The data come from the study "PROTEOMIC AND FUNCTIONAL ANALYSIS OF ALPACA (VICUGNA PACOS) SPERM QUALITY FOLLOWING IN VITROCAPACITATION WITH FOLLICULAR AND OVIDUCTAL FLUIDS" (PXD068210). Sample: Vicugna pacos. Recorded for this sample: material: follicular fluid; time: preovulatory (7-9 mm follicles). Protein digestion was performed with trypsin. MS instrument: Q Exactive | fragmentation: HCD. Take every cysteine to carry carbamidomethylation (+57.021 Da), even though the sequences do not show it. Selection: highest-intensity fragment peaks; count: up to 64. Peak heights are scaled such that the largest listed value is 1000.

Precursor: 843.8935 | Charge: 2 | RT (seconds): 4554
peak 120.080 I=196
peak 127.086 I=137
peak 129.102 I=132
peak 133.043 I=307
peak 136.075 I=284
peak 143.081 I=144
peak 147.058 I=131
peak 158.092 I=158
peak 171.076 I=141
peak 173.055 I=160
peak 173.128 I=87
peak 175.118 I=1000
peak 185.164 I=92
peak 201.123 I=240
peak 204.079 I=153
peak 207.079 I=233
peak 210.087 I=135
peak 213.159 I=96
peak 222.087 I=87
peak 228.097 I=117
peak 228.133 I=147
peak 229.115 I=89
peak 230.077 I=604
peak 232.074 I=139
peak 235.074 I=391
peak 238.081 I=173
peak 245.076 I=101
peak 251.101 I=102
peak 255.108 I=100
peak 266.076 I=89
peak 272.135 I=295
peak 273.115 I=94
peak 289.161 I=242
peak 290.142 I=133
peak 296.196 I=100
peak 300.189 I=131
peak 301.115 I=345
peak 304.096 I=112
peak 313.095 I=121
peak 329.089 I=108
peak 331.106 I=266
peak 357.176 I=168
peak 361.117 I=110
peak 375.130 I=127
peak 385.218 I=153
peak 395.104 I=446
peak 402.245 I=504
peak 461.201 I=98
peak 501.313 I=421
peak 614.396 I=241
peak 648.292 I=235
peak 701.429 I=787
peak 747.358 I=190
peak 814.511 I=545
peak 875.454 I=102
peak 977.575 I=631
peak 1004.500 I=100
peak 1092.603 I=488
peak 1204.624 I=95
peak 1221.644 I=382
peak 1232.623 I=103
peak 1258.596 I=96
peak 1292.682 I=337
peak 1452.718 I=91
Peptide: M(+15.99)SCAEDYLSLVLNR (confident)
Modified residues: oxidation on M1
Formula: C70H115N19O25S2
Theoretical neutral mass: 1685.7753 Da
Precursor error: -1.7 ppm
Intensity explained: 68%
Cleavages seen: 12 of 13
Species: Vicugna pacos
Fragment matches: 133.043: imm(C(cam)) | 136.075: imm(Y) | 158.092: y1-17 | 171.076: b2-64 | 173.128: int. LS-28 | 175.118: y1 | 185.164: int. LV-28 | 201.123: int. LS | 204.079: int. CA-28 | 207.079: a2 | 213.159: int. LV | 228.133: int. LN | 232.074: int. CA | 235.074: b2 | 245.076: int. ED | 272.135: y2-17 | 289.161: y2 | 300.189: int. SLV | 331.106: b3-64 | 361.117: int. CAE | 385.218: y3-17 | 395.104: b3 | 402.245: y3 | 501.313: y4 | 614.396: y5 | 701.429: y6 | 814.511: y7 | 977.575: y8 | 1092.603: y9 | 1204.624: y10-17 | 1221.644: y10 | 1292.682: y11 | 1452.718: y12